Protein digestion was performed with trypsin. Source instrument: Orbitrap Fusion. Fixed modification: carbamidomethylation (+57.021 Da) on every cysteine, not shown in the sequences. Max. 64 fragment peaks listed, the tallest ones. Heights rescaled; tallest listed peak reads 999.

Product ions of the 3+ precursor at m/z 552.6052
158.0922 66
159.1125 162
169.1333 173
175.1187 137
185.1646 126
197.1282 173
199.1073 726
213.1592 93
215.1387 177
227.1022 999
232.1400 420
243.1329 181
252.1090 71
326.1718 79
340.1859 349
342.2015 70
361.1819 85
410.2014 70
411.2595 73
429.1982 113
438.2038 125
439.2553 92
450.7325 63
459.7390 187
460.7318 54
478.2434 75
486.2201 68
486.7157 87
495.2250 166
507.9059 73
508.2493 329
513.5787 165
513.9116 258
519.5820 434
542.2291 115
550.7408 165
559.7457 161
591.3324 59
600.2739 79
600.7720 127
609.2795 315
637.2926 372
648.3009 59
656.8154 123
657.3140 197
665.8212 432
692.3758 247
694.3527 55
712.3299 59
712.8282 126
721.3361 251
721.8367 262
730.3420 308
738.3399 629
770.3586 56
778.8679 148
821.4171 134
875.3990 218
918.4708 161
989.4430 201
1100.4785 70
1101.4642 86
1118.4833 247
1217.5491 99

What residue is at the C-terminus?
Arginine, R.

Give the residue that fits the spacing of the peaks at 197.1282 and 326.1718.
The difference is 129.0436, which corresponds to glutamate (E), residue mass 129.0426.

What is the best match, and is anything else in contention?
VPELVENHTEFEGR [confident, 99%]

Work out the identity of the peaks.
mz,ion
158.0922,y1-NH3
169.1333,a2
175.1187,y1
185.1646,internal-LV-CO
197.1282,b2
199.1073,internal-PE-CO
213.1592,internal-LV
215.1387,internal-EL-CO
227.1022,internal-PE
232.1400,y2
243.1329,internal-EL
252.1090,internal-NH
326.1718,b3
340.1859,internal-PEL
342.2015,internal-ELV
361.1819,y3
411.2595,a4
429.1982,y7-H2O++
438.2038,y7++
439.2553,b4
450.7325,b8-H2O++
459.7390,b8++
486.2201,y8-H2O++
486.7157,y8-NH3++
495.2250,y8++
508.2493,y4
519.5820,y13+++
550.7408,y9-H2O++
559.7457,y9++
600.2739,y10-H2O++
600.7720,y10-NH3++
609.2795,y10++
637.2926,y5
656.8154,y11-H2O++
657.3140,y11-NH3++
665.8212,y11++
721.3361,y12-H2O++
721.8367,y12-NH3++
730.3420,y12++
738.3399,y6
770.3586,y13-NH3++
778.8679,y13++
875.3990,y7
918.4708,b8
989.4430,y8
1100.4785,y9-H2O
1101.4642,y9-NH3
1118.4833,y9
1217.5491,y10